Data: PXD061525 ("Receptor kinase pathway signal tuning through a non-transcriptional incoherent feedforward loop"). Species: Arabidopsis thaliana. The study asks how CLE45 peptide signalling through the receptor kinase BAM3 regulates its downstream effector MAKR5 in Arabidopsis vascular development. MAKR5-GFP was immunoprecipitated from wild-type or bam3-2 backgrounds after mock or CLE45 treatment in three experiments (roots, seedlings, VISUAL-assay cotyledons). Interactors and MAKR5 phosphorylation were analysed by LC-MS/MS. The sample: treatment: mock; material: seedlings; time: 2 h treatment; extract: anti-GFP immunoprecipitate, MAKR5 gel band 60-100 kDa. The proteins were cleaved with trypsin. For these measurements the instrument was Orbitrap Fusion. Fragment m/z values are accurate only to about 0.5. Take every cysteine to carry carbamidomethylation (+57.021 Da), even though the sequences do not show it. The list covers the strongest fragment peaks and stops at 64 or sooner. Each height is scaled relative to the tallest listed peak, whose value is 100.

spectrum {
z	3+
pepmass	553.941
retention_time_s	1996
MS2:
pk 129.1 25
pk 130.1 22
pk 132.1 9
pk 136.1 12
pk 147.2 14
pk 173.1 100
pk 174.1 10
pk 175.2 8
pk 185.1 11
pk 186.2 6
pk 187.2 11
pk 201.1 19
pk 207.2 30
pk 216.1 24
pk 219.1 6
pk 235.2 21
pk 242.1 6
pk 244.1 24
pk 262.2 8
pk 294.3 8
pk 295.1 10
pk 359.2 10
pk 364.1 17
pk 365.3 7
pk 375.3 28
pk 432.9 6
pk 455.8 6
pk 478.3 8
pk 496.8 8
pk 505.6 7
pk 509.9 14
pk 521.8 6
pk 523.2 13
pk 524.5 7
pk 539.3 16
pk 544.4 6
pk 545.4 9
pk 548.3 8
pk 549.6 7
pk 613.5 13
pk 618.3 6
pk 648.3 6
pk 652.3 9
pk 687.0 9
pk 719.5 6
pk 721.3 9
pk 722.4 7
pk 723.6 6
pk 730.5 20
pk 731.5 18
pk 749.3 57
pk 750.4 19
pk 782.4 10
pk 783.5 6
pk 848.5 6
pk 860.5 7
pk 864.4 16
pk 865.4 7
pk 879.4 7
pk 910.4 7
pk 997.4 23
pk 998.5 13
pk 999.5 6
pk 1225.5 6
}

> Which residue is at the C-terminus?
Lysine, i.e. K.

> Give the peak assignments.
147.2 y1+, 262.2 y2+, 782.4 y6+, 910.4 y7+, 455.8 y7++, 997.4 y8+, 1225.5 y10+, 613.5 y10++, 687.0 y11++, 730.5 y12++, 201.1 b2+, 496.8 b9++, 129.1 y1-H2O+, 244.1 y2-H2O+, 523.2 y4-NH3+, 721.3 y12-H2O++, 860.5 b8-H2O+, 173.1 a2+, 783.5 y6+ isotope, 998.5 y8+ isotope

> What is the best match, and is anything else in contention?
* SISFEVSKNQFMDK, probability 0.99